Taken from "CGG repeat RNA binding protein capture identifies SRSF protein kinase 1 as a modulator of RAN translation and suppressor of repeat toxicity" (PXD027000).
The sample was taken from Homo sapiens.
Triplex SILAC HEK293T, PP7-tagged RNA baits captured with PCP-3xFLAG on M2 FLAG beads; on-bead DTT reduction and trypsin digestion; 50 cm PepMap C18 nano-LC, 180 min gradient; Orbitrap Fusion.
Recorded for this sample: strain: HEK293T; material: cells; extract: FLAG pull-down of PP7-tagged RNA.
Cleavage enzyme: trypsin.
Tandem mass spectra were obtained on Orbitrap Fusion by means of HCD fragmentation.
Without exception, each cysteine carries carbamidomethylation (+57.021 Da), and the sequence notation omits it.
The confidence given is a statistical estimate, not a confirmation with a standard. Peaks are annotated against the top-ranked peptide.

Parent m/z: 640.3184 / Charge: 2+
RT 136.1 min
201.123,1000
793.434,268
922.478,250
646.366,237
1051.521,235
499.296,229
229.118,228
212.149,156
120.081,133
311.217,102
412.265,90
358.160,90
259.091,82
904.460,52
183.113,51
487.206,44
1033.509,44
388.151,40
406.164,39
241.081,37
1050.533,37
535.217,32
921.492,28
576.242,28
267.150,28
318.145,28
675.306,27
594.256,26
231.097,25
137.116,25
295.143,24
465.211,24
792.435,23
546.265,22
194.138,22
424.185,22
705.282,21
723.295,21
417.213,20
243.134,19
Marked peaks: {"imm F": 120.08, "y_1-H2O": 137.12, "y_2-H2O": 194.14, "a_2": 201.12, "y_2": 212.15, "b_2": 229.12, "int EE-CO": 231.10, "int EE-H2O": 241.08, "int LE": 243.13, "int EE": 259.09, "int FF-CO": 267.15, "int FF": 295.14, "y_3": 311.22, "b_3": 358.16, "int EEF-H2O": 388.15, "int EEF": 406.16, "y_4": 412.27, "int EFF": 424.19, "b_4": 487.21, "y_5": 499.30, "y_6": 646.37, "y_7": 793.43, "y_8-H2O": 904.46, "y_8": 922.48, "y_9-H2O": 1033.51, "y_9": 1051.52}
Call: DLEEFFSTVGK[Label:13C(6)15N(2)] 0.99
PTMs: a heavy SILAC label on K11
Molecular formula: C52[13C]6H86N10[15N]2O20
Calculated mass: 1278.6223 Da
Intensity explained: 90%
Protein's organism: Homo sapiens
Measured neutral mass: 1278.622 Da
Order not fixed by the main ion series: D1-L2, G10-K11